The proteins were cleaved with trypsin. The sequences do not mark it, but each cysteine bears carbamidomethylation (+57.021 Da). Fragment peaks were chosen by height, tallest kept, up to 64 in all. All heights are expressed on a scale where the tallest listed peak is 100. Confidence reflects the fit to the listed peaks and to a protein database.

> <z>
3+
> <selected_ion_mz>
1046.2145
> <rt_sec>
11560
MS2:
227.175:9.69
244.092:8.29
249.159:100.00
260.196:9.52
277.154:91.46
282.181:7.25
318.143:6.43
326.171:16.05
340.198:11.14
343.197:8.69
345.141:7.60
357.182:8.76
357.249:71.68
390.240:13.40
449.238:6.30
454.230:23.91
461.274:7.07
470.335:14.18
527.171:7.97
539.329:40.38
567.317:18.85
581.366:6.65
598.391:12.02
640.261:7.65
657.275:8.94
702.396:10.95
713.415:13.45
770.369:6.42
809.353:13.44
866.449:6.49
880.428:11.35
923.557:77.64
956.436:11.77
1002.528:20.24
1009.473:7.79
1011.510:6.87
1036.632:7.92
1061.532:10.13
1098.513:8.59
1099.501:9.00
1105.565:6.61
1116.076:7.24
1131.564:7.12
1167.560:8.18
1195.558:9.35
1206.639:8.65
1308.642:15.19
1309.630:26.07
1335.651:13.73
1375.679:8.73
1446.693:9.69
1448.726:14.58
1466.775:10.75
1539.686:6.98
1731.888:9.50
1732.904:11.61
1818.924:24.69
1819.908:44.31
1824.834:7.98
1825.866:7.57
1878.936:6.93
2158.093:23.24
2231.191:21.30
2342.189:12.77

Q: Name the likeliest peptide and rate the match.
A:
- YLIATSEQPIAAFHQDEWLPIDQLPIK, 0.99

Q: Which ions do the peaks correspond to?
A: int LI at 227.175, int QD at 244.092, a2 at 249.159, y2 at 260.196, b2 at 277.154, int PIA at 282.181, int PID at 326.171, int SEQ at 345.141, y3 at 357.249, b3 at 390.240, int PIDQ at 454.230, b4 at 461.274, y4 at 470.335, y5-NH3 at 581.366, y5 at 598.391, y6 at 713.415, y14²⁺ at 866.449, y8 at 923.557, y17-NH3²⁺ at 1002.528, y9 at 1036.632, y19²⁺ at 1116.076, y12 at 1466.775, y14 at 1731.888, y14 M+1 at 1732.904, y19 at 2231.191, y20-NH3 at 2342.189
Probable second peptide in the scan: NGDAANILLVPNKPLCLETFQQYPPLGR (3+), giving y5 at 539.329, y6 at 702.396, y15 at 1818.924, y18 at 2158.093